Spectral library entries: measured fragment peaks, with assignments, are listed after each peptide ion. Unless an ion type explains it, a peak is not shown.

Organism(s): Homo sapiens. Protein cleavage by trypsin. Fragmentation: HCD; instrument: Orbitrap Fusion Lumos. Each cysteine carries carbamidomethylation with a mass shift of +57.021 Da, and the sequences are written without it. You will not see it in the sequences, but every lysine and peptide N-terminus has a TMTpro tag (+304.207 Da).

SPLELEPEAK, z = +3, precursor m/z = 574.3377
• 199.108/18 [int. EP-CO]
• 215.139/3 [int. LE-CO]
• 227.103/21 [int. EP]
• 243.134/7 [int. LE]
• 298.140/5 [int. PEA]
• 305.215/5 [whole tag]
• 365.725/3 [y4-H2O++]
• 366.217/4 [y4-NH3++]
• 374.730/48 [y4++]
• 392.247/34 [b1]
• 451.320/29 [y1]
• 522.358/54 [y2]
• 602.384/28 [b3]
• 633.389/6 [y3-H2O]
• 651.400/29 [y3]
• 703.431/7 [a4]
• 731.426/100 [b4]
• 748.453/71 [y4]
• 816.515/3 [a5]
• 844.510/23 [b5]
• 859.485/4 [y5-H2O]
• 945.557/6 [a6]
• 973.552/33 [b6]
How sure: 0.99

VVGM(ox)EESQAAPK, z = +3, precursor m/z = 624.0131
• 216.098/8 [int. SQ]
• 259.093/7 [int. EE]
• 274.690/20 [y2++]
• 287.135/4 [int. SQA]
• 305.215/5 [whole tag]
• 334.107/4 [int. GM(ox)E]
• 404.283/19 [b1]
• 451.321/22 [y1]
• 503.352/19 [b2]
• 548.373/100 [y2]
• 560.373/22 [b3]
• 619.410/17 [y3]
• 643.410/4 [b4-CH4SO]
• 690.447/10 [y4]
• 707.409/25 [b4]
• 772.452/3 [b5-CH4SO]
• 836.451/17 [b5]
• 901.495/5 [b6-CH4SO]
• 965.493/14 [b6]
• 1034.514/5 [b7-H2O]
• 1052.525/7 [b7]
How sure: 0.99

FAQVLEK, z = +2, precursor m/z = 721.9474
• 305.215/33 [whole tag]
• 424.289/27 [a1]
• 451.321/65 [y1]
• 452.283/82 [b1]
• 495.326/7 [a2]
• 523.321/47 [b2]
• 562.353/6 [y2-H2O]
• 580.363/53 [y2]
• 623.384/16 [a3]
• 651.379/100 [b3]
• 693.447/83 [y3]
• 712.942/9 [prec-H2O++]
• 713.434/11 [prec-NH3++]
• 750.448/87 [b4]
• 792.516/44 [y4]
• 863.532/63 [b5]
• 903.549/9 [y5-NH3]
• 920.574/28 [y5]
• 991.611/52 [y6]
• 992.574/61 [b6]
How sure: 0.99

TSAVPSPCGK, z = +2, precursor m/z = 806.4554
• 305.214/5 [whole tag]
• 406.262/9 [b1]
• 451.320/5 [y1]
• 493.294/7 [b2]
• 508.341/9 [y2]
• 536.336/7 [a3]
• 546.320/5 [b3-H2O]
• 564.331/44 [b3]
• 635.405/13 [a4]
• 663.400/64 [b4]
• 668.371/3 [y3]
• 765.424/44 [y4]
• 797.449/4 [prec-H2O++]
• 847.484/10 [b6]
• 852.456/9 [y5]
• 931.499/4 [y6-H2O]
• 949.509/100 [y6]
• 1048.577/8 [y7]
• 1119.615/3 [y8]
• 1206.646/6 [y9]
How sure: 0.99

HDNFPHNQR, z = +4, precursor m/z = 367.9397
• 110.071/100 [Imm-H]
• 120.081/40 [Imm-F]
• 175.119/20 [y1]
• 207.124/8 [int. PH-CO]
• 221.640/21 [b1++]
• 230.077/13 [int. DN]
• 235.119/13 [int. PH]
• 252.109/5 [int. HN]
• 277.643/14 [y4++]
• 279.154/21 [b2++]
• 286.151/5 [y2-NH3]
• 303.177/12 [y2]
• 305.214/21 [whole tag]
• 326.170/14 [y5++]
• 327.662/5 [b3-NH3++]
• 336.175/47 [b3++]
• 400.194/13 [y3-NH3]
• 409.709/4 [b4++]
• 417.220/37 [y3]
• 442.273/12 [b1]
• 537.253/7 [y4-NH3]
• 554.279/29 [y4]
• 557.300/8 [b2]
• 634.306/7 [y5-NH3]
• 651.332/33 [y5]
• 671.343/8 [b3]
How sure: 0.99

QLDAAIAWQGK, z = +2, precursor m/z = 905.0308
• 159.092/100 [Imm-W]
• 305.215/32 [whole tag]
• 433.274/49 [b1]
• 451.321/38 [y1]
• 508.342/63 [y2]
• 619.374/22 [y3-NH3]
• 636.400/28 [y3]
• 661.385/57 [b3]
• 732.421/30 [b4]
• 803.459/74 [b5]
• 822.480/39 [y4]
• 893.518/42 [y5]
• 894.520/46 [y5 13C]
• 916.543/54 [b6]
• 987.581/55 [b7]
• 988.581/55 [b7 13C]
How sure: 0.99